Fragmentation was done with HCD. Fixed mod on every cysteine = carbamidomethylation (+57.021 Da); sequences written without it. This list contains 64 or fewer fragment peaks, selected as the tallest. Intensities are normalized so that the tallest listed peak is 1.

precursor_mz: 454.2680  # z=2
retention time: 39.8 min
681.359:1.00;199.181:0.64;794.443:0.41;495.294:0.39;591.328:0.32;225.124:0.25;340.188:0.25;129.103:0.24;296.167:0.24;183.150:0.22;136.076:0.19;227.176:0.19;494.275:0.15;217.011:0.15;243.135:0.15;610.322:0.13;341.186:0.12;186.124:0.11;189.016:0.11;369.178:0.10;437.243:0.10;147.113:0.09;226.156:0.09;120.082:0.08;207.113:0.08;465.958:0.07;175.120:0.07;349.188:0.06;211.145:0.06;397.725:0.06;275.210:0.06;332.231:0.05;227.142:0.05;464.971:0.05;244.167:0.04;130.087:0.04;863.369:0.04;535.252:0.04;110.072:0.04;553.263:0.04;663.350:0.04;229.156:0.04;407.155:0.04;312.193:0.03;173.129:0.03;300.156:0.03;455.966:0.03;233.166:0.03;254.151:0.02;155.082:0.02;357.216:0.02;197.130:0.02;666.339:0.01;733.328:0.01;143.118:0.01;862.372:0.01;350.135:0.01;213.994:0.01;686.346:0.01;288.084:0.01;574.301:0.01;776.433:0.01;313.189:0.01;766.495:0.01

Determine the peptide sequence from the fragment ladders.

The 2+ precursor ion, m/z 454.2680, has neutral mass 906.521 Da.

From a start of water plus a proton (19.018), the y ions read from the C-terminal end:
y1 147.113: +128.095 = K
y2 275.210: +128.097 = K
y3 332.231: +57.021 = G
y4 495.294: +163.063 = Y
y5 610.322: +115.028 = D
y6 681.359: +71.037 = A
y7 794.443: +113.084 = L/I
Subtract the last y ion from the whole peptide (MH+): 113.09 = L/I

The sequence assigned to this spectrum is ILADYGKK, and its computed mass is 906.517 Da. These steps cannot tell L from I.

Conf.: 99%
Assignments: {"129.103": "y1-H2O", "130.087": "y1-NH3", "136.076": "Imm-Y", "147.113": "y1", "186.124": "internal-GK", "199.181": "a2", "227.176": "b2", "275.210": "y2", "300.156": "internal-LAD", "332.231": "y3", "341.186": "y6^2+", "349.188": "internal-YGK", "350.135": "internal-ADY", "397.725": "y7^2+", "407.155": "internal-ADYG", "495.294": "y4", "610.322": "y5", "663.350": "y6-H2O", "681.359": "y6", "776.433": "y7-H2O", "794.443": "y7"}